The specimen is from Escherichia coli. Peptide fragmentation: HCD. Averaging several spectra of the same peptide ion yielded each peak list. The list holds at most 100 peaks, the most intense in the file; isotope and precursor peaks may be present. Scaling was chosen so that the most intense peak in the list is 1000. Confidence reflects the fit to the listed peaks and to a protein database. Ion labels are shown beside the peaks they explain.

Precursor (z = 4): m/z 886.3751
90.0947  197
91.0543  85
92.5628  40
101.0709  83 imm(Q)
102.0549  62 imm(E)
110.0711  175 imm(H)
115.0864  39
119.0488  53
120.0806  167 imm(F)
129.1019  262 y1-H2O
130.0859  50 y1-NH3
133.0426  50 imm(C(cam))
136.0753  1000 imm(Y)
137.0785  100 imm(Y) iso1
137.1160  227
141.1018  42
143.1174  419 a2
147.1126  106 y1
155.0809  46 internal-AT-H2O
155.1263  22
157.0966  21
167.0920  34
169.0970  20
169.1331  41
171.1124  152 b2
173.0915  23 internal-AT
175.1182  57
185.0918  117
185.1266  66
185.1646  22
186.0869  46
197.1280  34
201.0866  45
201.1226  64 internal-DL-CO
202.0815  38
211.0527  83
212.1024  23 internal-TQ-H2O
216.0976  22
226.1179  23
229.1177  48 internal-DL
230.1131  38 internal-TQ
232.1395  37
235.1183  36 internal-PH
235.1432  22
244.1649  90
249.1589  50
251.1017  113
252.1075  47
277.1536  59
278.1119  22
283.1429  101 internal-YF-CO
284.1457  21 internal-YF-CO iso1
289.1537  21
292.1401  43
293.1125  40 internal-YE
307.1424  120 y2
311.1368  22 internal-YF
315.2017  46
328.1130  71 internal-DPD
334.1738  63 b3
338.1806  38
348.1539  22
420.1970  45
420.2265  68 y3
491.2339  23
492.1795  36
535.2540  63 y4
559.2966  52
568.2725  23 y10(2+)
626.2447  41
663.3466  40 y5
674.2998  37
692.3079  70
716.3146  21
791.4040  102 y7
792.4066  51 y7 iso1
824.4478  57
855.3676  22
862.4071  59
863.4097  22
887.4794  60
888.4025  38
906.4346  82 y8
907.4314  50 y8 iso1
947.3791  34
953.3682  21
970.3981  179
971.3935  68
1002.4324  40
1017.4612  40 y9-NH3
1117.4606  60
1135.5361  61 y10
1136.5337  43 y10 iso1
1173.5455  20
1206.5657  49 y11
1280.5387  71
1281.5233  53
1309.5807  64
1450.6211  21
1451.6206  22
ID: AVYFPHQASN[+0.9840]YDPDYDYEC[+57.0215]ATQDGAKDLC[+57.0215]K
Confidence: 90%
Mods: deamidation on N10, carbamidomethylation on C19 and carbamidomethylation on C29
Chemical formula: C154H216N38O55S2
Intensity explained: 55%
Bonds covered: 11 of 29
From protein: Outer membrane protein assembly factor BamA (bamA, P0A940)
Protein positions: 672-701
Order not fixed by the main ion series: A1-V2, F4-C19, T21-Q22, G24-A25